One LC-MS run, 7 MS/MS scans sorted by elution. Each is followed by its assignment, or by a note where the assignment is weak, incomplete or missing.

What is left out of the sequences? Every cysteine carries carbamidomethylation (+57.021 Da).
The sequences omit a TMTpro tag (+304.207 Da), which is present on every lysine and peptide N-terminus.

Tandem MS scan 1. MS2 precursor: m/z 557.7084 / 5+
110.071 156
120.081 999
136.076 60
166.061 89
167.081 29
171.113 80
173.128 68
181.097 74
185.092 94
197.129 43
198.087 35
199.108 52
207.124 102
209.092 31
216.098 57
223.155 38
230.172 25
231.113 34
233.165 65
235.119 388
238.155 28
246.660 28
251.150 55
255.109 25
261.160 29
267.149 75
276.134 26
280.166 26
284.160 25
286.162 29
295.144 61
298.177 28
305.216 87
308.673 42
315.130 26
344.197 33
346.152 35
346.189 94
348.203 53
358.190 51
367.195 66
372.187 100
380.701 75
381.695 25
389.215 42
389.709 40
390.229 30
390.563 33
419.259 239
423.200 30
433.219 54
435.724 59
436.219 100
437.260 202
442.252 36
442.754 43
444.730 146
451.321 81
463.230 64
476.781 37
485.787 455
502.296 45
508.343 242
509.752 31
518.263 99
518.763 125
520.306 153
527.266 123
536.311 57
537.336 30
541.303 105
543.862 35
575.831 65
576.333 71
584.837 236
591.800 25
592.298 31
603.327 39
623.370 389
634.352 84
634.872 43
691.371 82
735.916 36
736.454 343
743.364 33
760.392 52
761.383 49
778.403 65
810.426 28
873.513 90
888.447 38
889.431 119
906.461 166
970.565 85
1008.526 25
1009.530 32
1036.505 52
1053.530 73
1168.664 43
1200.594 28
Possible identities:
#1 NTNGSQFFITTVPTPHLDGK with an M+2 precursor (confident, 99%)
Fragment assignments:
* 451.321 = y1
* 508.343 = y2
* 623.370 = y3
* 736.454 = y4
* 873.513 = y5
* 437.260 = y5²⁺
* 970.565 = y6
* 485.787 = y6²⁺
* 536.311 = y7²⁺
* 1168.664 = y8
* 584.837 = y8²⁺
* 390.229 = y8³⁺
* 419.259 = b1
* 520.306 = b2
* 634.352 = b3
* 691.371 = b4
* 778.403 = b5
* 906.461 = b6
* 1053.530 = b7
* 1200.594 = b8
* 476.781 = y6-H2O²⁺
* 575.831 = y8-H2O²⁺
* 502.296 = b2-H2O
* 760.392 = b5-H2O
* 761.383 = b5-NH3
* 888.447 = b6-H2O
* 889.431 = b6-NH3
* 1036.505 = b7-NH3
* 171.113 = int(PT-CO)
* 181.097 = int(PT-H2O)
* 197.129 = int(VP)
* 198.087 = int(TN-H2O)
* 199.108 = int(PT)
* 207.124 = int(PH-CO)
* 216.098 = int(TN)
* 223.155 = int(HL-CO)
* 233.165 = int(FI-CO)
* 235.119 = int(PH)
* 251.150 = int(HL)
* 261.160 = int(FI)
* 267.149 = int(FF-CO)
* 276.134 = int(QF)
* 280.166 = int(TVP-H2O)
* 295.144 = int(FF)
* 298.177 = int(TVP)
* 348.203 = int(PHL)
* 423.200 = int(QFF)
* 433.219 = int(PTPH)
* 463.230 = int(PHLD)
* 110.071 = immonium H
* 120.081 = immonium F
* 305.216 = tag ion
* 390.563 = y8³⁺ iso1
* 576.333 = y8-H2O²⁺ iso1

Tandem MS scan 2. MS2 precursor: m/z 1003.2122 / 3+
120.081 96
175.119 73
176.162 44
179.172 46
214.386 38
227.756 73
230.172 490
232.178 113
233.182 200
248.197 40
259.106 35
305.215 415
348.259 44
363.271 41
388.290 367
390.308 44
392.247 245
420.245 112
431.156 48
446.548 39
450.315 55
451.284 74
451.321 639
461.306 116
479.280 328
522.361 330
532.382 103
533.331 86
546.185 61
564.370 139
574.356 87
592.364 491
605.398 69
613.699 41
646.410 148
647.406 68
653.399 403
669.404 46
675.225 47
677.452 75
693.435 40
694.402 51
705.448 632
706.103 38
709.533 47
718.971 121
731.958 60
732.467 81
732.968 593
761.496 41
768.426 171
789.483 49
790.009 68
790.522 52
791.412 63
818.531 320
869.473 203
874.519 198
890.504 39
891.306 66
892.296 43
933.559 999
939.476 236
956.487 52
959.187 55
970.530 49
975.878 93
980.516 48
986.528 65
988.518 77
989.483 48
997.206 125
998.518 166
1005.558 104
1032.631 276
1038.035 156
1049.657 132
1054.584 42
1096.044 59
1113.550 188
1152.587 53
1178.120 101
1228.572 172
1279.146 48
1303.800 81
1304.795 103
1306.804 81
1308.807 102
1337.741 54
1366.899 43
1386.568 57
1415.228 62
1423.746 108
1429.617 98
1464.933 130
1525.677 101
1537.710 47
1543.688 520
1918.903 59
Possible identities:
#1 SSILLDVKPW[Dioxidation]DDETDMAK (probable, 90%)
Fragment assignments:
* 451.321 = y1
* 522.361 = y2
* 653.399 = y3
* 768.426 = y4
* 869.473 = y5
* 998.518 = y6
* 1113.550 = y7
* 1228.572 = y8
* 1543.688 = y10
* 1038.035 = y12²⁺
* 392.247 = b1
* 479.280 = b2
* 592.364 = b3
* 705.448 = b4
* 818.531 = b5
* 933.559 = b6
* 1032.631 = b7
* 1464.933 = b8
* 732.968 = b8²⁺
* 1005.558 = b12²⁺
* 1178.120 = b15²⁺
* 1279.146 = b17²⁺
* 980.516 = y6-H2O
* 1429.617 = y9-NH3
* 1525.677 = y10-H2O
* 574.356 = b3-H2O
* 451.284 = a2
* 564.370 = a3
* 677.452 = a4
* 997.206 = precursor-H2O³⁺
* 431.156 = int(PW[Dioxidation]D)
* 532.382 = int(VK)
* 546.185 = int(PW[Dioxidation]DD)
* 647.406 = int(DVK)
* 675.225 = int(PW[Dioxidation]DDE)
* 305.215 = tag ion

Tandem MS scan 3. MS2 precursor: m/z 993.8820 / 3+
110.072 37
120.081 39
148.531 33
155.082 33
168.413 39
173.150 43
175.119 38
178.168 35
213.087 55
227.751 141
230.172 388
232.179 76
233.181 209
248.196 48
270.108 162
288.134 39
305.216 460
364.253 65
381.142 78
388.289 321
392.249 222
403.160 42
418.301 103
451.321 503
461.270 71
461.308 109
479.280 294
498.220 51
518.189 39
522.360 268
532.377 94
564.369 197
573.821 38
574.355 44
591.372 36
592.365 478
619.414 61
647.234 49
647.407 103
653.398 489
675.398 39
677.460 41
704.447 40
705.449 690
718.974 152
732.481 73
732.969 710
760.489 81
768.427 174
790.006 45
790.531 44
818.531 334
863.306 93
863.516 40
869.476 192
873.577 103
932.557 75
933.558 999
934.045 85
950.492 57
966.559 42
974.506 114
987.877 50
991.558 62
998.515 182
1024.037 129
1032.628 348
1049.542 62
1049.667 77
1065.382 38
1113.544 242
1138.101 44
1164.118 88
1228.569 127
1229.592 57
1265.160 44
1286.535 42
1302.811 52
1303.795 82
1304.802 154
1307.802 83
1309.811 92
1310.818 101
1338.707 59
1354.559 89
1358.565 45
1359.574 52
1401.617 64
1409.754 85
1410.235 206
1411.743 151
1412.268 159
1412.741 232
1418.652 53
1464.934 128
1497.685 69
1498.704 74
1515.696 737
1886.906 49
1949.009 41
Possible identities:
#1 SSILLDVKPW[Trp->Kynurenin]DDETDMAK (probable, 90%)
Fragment assignments:
* 451.321 = y1
* 522.360 = y2
* 653.398 = y3
* 768.427 = y4
* 869.476 = y5
* 998.515 = y6
* 1113.544 = y7
* 1228.569 = y8
* 1418.652 = y9
* 1515.696 = y10
* 974.506 = y11²⁺
* 1024.037 = y12²⁺
* 1138.101 = y14²⁺
* 392.249 = b1
* 479.280 = b2
* 592.365 = b3
* 705.449 = b4
* 818.531 = b5
* 933.558 = b6
* 1032.628 = b7
* 1464.934 = b8
* 732.969 = b8²⁺
* 934.045 = b11²⁺
* 991.558 = b12²⁺
* 1164.118 = b15²⁺
* 1265.160 = b17²⁺
* 1401.617 = y9-NH3
* 1497.685 = y10-H2O
* 461.270 = b2-H2O
* 574.355 = b3-H2O
* 364.253 = a1
* 564.369 = a3
* 987.877 = precursor-H2O³⁺
* 288.134 = int(PW[Trp->Kynurenin])
* 403.160 = int(PW[Trp->Kynurenin]D)
* 518.189 = int(PW[Trp->Kynurenin]DD)
* 532.377 = int(VK)
* 647.234 = int(PW[Trp->Kynurenin]DDE)
* 647.407 = int(DVK)
* 760.489 = int(LDVK)
* 305.216 = tag ion

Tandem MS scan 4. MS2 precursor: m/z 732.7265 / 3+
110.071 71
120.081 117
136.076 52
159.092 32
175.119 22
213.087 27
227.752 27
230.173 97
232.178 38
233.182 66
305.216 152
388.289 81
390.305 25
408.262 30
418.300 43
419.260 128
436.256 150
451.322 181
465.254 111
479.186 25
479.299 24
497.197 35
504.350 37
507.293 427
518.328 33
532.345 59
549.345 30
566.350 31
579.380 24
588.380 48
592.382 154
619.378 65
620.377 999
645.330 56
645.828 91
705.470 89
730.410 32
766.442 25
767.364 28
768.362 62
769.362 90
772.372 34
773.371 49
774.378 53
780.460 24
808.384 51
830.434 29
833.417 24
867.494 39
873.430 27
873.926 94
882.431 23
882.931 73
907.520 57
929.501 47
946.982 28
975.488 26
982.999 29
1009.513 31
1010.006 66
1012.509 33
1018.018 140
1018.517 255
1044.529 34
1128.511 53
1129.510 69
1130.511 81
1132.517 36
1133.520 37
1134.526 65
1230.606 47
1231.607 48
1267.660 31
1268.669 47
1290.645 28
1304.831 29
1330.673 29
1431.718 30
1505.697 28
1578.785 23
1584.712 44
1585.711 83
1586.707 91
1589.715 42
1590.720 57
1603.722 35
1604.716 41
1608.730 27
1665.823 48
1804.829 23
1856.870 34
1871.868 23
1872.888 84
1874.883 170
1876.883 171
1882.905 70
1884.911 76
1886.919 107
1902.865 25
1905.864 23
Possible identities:
#1 NISFTVWDVGGQDK and a sodium ion in place of a proton (+21.982 Da), position not fixed by the fragments (possible, 40%)
Fragment assignments:
* 451.322 = y1
* 830.434 = y5
* 929.501 = y6
* 465.254 = y6²⁺
* 1044.529 = y7
* 1230.606 = y8
* 419.260 = b1
* 532.345 = b2
* 619.378 = b3
* 766.442 = b4
* 867.494 = b5
* 1267.660 = b8
* 504.350 = a2
* 120.081 = immonium F
* 159.092 = immonium W
* 305.216 = tag ion
* 1231.607 = y8 iso1
* 1268.669 = b8 iso1

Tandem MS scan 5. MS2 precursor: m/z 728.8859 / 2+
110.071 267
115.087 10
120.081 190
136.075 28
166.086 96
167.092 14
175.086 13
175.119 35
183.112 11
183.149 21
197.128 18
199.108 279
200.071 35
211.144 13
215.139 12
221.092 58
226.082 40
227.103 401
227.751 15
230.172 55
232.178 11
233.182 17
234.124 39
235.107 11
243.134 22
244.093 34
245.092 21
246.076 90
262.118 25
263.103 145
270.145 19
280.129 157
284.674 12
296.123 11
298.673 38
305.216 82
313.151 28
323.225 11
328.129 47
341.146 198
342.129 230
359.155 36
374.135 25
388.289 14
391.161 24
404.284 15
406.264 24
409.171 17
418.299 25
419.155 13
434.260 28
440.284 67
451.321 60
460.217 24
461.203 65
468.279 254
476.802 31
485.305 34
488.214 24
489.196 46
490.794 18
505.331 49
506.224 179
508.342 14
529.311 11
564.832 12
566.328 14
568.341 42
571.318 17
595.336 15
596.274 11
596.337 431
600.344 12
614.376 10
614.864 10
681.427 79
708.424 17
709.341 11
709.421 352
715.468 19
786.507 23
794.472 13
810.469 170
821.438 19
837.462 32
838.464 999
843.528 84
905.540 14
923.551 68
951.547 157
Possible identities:
#1 YQLEIPENF (confident, 99%)
Fragment assignments:
* 166.086 = y1
* 280.129 = y2
* 409.171 = y3
* 506.224 = y4
* 468.279 = b1
* 596.337 = b2
* 709.421 = b3
* 838.464 = b4
* 951.547 = b5
* 262.118 = y2-H2O
* 263.103 = y2-NH3
* 391.161 = y3-H2O
* 488.214 = y4-H2O
* 489.196 = y4-NH3
* 821.438 = b4-NH3
* 440.284 = a1
* 568.341 = a2
* 681.427 = a3
* 810.469 = a4
* 923.551 = a5
* 183.149 = int(IP-CO)
* 199.108 = int(PE-CO)
* 211.144 = int(IP)
* 215.139 = int(LE-CO)
* 226.082 = int(EN-H2O)
* 227.103 = int(PE)
* 243.134 = int(LE)
* 244.093 = int(EN)
* 341.146 = int(PEN)
* 120.081 = immonium F
* 136.075 = immonium Y
* 305.216 = tag ion
* 167.092 = y1 iso1

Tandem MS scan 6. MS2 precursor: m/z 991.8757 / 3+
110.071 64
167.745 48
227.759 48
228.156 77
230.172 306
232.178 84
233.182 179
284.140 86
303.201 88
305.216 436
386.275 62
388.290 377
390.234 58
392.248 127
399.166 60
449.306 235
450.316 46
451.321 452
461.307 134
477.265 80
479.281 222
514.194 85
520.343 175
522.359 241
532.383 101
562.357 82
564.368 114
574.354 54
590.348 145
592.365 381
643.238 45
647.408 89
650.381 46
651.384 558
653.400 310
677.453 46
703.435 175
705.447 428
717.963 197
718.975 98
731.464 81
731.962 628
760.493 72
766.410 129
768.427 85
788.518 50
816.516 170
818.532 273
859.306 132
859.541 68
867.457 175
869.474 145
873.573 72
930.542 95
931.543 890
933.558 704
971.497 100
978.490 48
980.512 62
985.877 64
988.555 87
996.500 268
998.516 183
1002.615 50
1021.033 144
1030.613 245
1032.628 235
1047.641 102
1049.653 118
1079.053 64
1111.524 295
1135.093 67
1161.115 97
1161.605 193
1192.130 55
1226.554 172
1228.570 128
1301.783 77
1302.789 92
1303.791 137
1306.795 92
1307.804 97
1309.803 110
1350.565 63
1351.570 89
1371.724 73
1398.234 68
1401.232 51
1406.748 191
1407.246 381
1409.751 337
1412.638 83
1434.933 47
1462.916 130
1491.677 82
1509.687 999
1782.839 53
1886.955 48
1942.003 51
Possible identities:
#1 SSILLDVKPWDDETD[Dehydrated]M[Oxidation]AK (likely, 80%)
#2 SSILLDVKPWDDET[Dehydrated]DM[Oxidation]AK (unlikely, 10%)
The peaks do not settle the modification site.
Fragment assignments for the first candidate:
* 451.321 = y1
* 522.359 = y2
* 766.410 = y4
* 867.457 = y5
* 996.500 = y6
* 1111.524 = y7
* 1226.554 = y8
* 1412.638 = y9
* 1509.687 = y10
* 1942.003 = y11
* 971.497 = y11²⁺
* 1021.033 = y12²⁺
* 1135.093 = y14²⁺
* 392.248 = b1
* 479.281 = b2
* 592.365 = b3
* 705.447 = b4
* 818.532 = b5
* 933.558 = b6
* 1032.628 = b7
* 651.384 = y3-H2O
* 978.490 = y6-H2O
* 1491.677 = y10-H2O
* 574.354 = b3-H2O
* 564.368 = a3
* 677.453 = a4
* 985.877 = precursor-H2O³⁺
* 399.166 = int(PWD)
* 514.194 = int(PWDD)
* 643.238 = int(PWDDE)
* 647.408 = int(DVK)
* 760.493 = int(LDVK)
* 305.216 = tag ion

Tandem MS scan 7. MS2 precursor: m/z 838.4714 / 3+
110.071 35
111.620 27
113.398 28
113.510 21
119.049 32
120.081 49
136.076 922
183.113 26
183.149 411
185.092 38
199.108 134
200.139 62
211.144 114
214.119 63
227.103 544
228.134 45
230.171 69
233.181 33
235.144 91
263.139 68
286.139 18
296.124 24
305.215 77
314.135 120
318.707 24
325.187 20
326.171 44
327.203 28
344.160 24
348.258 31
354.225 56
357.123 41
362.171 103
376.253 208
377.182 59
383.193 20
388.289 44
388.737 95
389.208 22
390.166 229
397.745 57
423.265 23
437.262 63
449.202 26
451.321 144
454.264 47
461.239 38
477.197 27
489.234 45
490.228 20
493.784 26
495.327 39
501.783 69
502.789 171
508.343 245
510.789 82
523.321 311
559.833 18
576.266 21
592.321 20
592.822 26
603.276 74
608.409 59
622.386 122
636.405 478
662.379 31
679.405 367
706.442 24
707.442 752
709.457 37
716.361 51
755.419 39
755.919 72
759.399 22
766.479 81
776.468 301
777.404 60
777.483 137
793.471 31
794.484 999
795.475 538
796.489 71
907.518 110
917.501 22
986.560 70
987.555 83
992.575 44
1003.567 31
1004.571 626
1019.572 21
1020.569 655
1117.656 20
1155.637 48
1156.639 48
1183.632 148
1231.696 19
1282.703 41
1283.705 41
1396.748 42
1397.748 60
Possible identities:
#1 AFLASPEYVNLPIN[Deamidated]GNGK (confident, 99%)
Fragment assignments:
* 451.321 = y1
* 508.343 = y2
* 622.386 = y3
* 679.405 = y4
* 907.518 = y6
* 454.264 = y6²⁺
* 1004.571 = y7
* 502.789 = y7²⁺
* 1117.656 = y8
* 1231.696 = y9
* 376.253 = b1
* 523.321 = b2
* 636.405 = b3
* 707.442 = b4
* 1020.569 = b7
* 1183.632 = b8
* 1282.703 = b9
* 1396.748 = b10
* 662.379 = y4-NH3
* 777.404 = y5-NH3
* 389.208 = y5-NH3²⁺
* 776.468 = b5-H2O
* 348.258 = a1
* 495.327 = a2
* 608.409 = a3
* 992.575 = a7
* 1155.637 = a8
* 183.149 = int(LP-CO)
* 185.092 = int(SP)
* 199.108 = int(PE-CO)
* 200.139 = int(NL-CO)
* 211.144 = int(LP)
* 214.119 = int(VN)
* 227.103 = int(PE)
* 228.134 = int(NL)
* 235.144 = int(YV-CO)
* 263.139 = int(YV)
* 286.139 = int(IN[Deamidated]G)
* 296.124 = int(SPE-H2O)
* 314.135 = int(SPE)
* 325.187 = int(NLP)
* 326.171 = int(PIN[Deamidated])
* 327.203 = int(VNL)
* 377.182 = int(YVN)
* 383.193 = int(PIN[Deamidated]G)
* 390.166 = int(PEY)
* 477.197 = int(SPEY)
* 489.234 = int(PEYV)
* 603.276 = int(PEYVN)
* 716.361 = int(PEYVNL)
* 120.081 = immonium F
* 136.076 = immonium Y
* 305.215 = tag ion
* 1156.639 = a8 iso1
* 1283.705 = b9 iso1
* 1397.748 = b10 iso1

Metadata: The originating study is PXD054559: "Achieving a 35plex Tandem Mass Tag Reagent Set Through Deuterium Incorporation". Source organism: Homo sapiens. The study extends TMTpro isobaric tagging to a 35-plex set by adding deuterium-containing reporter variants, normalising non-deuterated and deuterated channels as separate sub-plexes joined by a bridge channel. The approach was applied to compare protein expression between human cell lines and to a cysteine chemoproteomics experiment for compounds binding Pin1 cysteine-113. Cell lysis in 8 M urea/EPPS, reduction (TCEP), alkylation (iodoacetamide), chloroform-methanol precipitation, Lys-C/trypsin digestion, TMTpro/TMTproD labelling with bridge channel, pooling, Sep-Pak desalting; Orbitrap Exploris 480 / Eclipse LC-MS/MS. Proteolysis: trypsin. Fragmented by HCD.